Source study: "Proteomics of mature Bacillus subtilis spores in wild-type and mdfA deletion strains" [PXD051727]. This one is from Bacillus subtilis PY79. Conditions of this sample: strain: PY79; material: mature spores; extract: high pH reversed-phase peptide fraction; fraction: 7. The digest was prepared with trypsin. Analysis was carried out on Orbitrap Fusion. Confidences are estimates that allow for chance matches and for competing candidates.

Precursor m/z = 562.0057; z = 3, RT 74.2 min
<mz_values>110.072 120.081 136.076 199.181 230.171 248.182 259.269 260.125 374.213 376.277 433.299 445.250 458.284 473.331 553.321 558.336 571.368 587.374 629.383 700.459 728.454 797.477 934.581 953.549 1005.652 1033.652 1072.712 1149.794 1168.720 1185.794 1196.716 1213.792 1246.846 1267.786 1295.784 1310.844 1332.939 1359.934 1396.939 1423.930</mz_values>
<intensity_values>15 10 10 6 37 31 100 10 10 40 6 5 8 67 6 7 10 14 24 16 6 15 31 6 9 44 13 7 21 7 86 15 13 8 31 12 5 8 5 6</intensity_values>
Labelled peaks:
y_1 +K[+229.1629]	376.277
y_2 +P	473.331
y_3 +N	587.374
y_4 +L	700.459
b_3 +ILM[+15.9949]	374.213
b_5 +LA	558.336
b_10-CH4SO	1033.652
a_2	199.181
internal LM[+15.9949]LA	445.250
intact tag	230.171
Proposed peptide: ILM[+15.9949]LAAQNILNPK[+229.1629]
Confidence in the match: 0.99
Theoretical neutral mass: 1682.9956 Da; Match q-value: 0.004; Species: Bacillus subtilis; Neutral mass: 1682.995 Da